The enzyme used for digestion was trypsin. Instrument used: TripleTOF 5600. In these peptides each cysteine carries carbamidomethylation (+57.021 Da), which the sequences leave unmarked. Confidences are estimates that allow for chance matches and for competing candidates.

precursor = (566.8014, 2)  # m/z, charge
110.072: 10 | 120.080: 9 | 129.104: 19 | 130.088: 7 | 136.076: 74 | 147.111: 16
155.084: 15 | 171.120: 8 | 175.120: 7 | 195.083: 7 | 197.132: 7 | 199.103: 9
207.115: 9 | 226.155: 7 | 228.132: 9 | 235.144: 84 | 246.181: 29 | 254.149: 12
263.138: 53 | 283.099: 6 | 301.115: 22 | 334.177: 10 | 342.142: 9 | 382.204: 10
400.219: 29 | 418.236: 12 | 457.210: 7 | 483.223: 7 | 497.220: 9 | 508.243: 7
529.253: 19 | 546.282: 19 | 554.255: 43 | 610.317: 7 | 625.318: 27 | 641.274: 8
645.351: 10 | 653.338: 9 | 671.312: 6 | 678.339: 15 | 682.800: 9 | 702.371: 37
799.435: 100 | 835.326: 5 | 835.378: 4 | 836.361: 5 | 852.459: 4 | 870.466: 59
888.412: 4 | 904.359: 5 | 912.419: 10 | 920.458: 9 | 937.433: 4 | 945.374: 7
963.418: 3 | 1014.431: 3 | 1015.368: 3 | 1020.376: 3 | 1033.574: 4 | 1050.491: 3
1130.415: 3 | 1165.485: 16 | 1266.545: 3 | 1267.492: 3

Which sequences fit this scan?
VYAPGVQGDVK
Confidence: very high
Could also be: nothing close

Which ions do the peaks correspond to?
130.088 [y_1-NH3+] | 136.076 [Imm-Y] | 147.111 [y_1+] | 228.132 [int(VQ)] | 235.144 [a_2+] | 246.181 [y_2+] | 254.149 [int(PGV)] | 263.138 [b_2+] | 301.115 [int(QGD)] | 334.177 [b_3+] | 400.219 [y_8++] | 418.236 [y_4+] | 529.253 [y_5-NH3+] | 546.282 [y_5+] | 554.255 [int(PGVQGD)] | 645.351 [y_6+] | 702.371 [y_7+] | 799.435 [y_8+] | 852.459 [y_9-H2O+] | 870.466 [y_9+]

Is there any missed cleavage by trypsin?
None.

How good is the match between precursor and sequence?
The theoretical m/z is 566.8035, which gives an error of -3.7 ppm.

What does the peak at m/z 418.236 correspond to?
m/z 418.236 = y_4+; the last 4 residues (GDVK), charge 1+.

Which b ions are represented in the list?
b2 and b3.